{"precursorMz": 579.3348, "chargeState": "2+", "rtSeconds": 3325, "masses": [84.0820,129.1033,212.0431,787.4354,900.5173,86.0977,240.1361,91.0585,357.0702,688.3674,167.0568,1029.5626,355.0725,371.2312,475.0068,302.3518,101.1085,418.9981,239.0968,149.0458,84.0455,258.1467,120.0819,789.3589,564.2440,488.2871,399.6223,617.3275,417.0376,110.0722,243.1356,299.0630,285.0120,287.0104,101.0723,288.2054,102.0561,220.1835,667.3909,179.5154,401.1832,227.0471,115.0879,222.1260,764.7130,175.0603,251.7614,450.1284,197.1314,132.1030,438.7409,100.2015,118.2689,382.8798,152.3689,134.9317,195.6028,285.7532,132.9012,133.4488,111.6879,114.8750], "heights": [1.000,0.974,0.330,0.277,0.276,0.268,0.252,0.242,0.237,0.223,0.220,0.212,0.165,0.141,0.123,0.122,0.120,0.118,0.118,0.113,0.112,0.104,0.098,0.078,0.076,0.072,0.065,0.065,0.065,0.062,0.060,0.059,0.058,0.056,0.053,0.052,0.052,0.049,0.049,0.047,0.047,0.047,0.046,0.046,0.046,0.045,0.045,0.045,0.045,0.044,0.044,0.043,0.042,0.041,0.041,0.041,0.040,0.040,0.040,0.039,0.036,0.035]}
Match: KEIVAEAERL (secure, 99%)
Elemental formula: C50H88N14O17; Calculated monoisotopic mass: 1156.6452 Da; Error: +8.5 ppm; Share of listed intensity explained: 42%; Bonds covered: 8 of 9; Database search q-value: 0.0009; Protein match: Eukaryotic translation initiation factor 5 (EIF5, P55010); Location: 261-270; Precursor neutral mass: 1156.655 Da
Peaks accounted for: 132.1030 -> y1, 288.2054 -> y2, 488.2871 -> y4, 617.3275 -> y5, 688.3674 -> y6, 787.4354 -> y7, 900.5173 -> y8, 1029.5626 -> y9, 258.1467 -> b2, 371.2312 -> b3, 240.1361 -> b2-H2O, 101.1085 -> a1, 84.0455 -> Imm-E-H2O, 84.0820 -> Imm-K-NH3, 86.0977 -> Imm-L/I, 102.0561 -> Imm-E

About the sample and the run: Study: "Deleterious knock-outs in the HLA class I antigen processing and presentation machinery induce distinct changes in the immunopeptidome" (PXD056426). Taxonomy: Homo sapiens. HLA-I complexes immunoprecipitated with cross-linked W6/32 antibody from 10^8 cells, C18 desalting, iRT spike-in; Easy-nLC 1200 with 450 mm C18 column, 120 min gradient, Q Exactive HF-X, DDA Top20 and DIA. Recorded for this sample: strain: HAP1; material: cultured cells; extract: HLA class I immunopeptides (W6/32 immunoprecipitation). No enzymatic digestion preceded the measurement of these peptides. Frag. method: HCD.